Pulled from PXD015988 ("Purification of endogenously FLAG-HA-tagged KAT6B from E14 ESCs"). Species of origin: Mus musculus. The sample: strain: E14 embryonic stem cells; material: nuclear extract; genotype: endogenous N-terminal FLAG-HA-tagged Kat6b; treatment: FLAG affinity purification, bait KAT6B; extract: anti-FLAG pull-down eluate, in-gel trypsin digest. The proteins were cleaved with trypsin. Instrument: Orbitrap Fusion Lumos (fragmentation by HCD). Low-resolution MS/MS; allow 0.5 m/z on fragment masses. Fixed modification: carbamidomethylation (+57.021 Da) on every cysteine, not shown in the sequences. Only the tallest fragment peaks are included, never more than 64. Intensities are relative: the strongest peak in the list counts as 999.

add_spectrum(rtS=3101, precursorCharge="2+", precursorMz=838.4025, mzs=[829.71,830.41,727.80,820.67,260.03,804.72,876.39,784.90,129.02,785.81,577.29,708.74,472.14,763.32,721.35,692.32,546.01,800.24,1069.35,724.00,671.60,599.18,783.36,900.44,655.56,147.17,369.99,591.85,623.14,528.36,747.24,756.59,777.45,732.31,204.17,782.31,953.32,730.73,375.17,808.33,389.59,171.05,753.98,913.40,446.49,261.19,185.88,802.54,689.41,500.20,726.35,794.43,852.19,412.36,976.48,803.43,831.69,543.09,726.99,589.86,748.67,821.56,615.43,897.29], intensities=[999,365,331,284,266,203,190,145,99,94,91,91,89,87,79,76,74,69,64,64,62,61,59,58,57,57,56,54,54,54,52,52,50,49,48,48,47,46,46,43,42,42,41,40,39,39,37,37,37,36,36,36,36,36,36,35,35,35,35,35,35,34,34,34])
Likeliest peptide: QSCTSHVLATDTDIK - almost certain
Mods: only the fixed ones
Calculated monoisotopic mass: 1674.7883 Da
Intensity explained: 36%
Bonds covered: 6 of 14
Protein match: Histone acetyltransferase KAT6B (Kat6b, Q8BRB7)
Protein positions: 473-487
Order not fixed by the main ion series: Q1-V7, T10-T12
Marked peaks: {"829.71": "precursor-H2O++", "260.03": "y2+", "876.39": "y8+", "129.02": "y1-H2O+", "708.74": "b13++", "763.32": "y7+", "692.32": "y6+", "800.24": "b7+", "147.17": "y1+", "782.31": "b7-H2O+", "375.17": "y3+", "913.40": "b8+"}